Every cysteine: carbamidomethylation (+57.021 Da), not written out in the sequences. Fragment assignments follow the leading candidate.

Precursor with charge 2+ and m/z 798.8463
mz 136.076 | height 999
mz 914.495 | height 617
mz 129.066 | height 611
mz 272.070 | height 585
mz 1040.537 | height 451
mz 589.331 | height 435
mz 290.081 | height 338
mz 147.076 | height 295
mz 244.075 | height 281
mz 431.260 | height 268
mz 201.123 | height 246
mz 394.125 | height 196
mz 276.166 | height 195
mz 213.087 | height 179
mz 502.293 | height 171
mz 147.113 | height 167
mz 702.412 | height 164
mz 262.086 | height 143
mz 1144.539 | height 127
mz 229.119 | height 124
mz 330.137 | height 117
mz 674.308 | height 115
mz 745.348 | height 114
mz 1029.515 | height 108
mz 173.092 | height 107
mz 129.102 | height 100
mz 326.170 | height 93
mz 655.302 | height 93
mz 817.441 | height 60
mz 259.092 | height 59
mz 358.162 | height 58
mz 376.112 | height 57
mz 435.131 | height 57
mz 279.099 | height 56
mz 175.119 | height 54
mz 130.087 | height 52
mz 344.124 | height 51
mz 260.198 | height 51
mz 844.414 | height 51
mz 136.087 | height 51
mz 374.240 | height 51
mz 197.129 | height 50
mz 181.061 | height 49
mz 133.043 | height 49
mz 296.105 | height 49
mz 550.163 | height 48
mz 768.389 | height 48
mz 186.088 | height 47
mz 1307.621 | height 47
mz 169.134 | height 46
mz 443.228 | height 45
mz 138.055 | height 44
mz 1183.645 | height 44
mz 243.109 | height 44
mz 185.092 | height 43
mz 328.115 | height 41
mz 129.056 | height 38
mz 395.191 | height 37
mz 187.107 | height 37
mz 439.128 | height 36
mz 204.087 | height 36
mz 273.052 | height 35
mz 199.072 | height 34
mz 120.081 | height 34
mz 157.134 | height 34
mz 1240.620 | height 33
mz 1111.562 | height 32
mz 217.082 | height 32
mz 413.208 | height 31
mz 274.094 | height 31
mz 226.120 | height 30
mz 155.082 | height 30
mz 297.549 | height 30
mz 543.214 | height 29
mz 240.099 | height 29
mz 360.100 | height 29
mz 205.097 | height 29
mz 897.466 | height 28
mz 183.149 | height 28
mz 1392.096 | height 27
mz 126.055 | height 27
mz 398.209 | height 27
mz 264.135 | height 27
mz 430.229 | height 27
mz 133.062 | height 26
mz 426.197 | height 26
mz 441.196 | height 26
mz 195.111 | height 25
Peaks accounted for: 147.11 y1+ +K; 260.20 y2+ +I; 374.24 y3+ +N; 431.26 y4+ +G; 502.29 y5+ +A; 589.33 y6+ +S; 702.41 y7+ +I; 817.44 y8+ +D; 914.50 y9+ +P; 1029.52 y10+ +D; 1144.54 y11+ +D; 1307.62 y12+ +Y; 290.08 b2+ +EC; 129.10 y1-H2O+; 130.09 y1-NH3+; 897.47 y9-NH3+; 272.07 b2-H2O+; 435.13 b3-H2O+; 550.16 b4-H2O+; 262.09 a2+; 129.07 int(AG); 185.09 int(DP-CO); 201.12 int(IS); 213.09 int(DP); 243.11 int(AGN); 279.10 int(YD); 326.17 int(PDI); 328.12 int(DDP); 394.13 int(YDD); 439.13 int(CYD); 441.20 int(DPDI); 133.04 immonium C(cam); 136.08 immonium Y
Ranking:
* ECYDDPDISAGNIK, probability 99%
PTMs: only the fixed ones
Molecular formula: C66H101N17O27S
Theoretical neutral mass: 1595.6774 Da
Mass error: +0.4 ppm
Explained intensity: 64%
Cleavages seen: 12 of 13
Source protein: Ubiquitin carboxyl-terminal hydrolase CYLD (CYLD, A0A2I2UEI7)
Location: 798-811
Precursor neutral mass: 1595.678 Da
Residues whose order the peaks leave open: E1-C2
Apparently also in the isolation window: DLEEAPVVAGPEDTR [z=2] - 175.12 y1+; 229.12 b2+; 276.17 y2+; 358.16 b3+; 674.31 y6+; 745.35 y7+; 844.41 y8+; 1040.54 y10+; 1240.62 y12+

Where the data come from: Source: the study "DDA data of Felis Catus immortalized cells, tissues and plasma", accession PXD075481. This sample is of Felis catus origin. The sample: material: brain tissue; health: healthy. The digesting enzyme was trypsin. The fragmentation method was HCD, and the measurements were made on Q Exactive HF.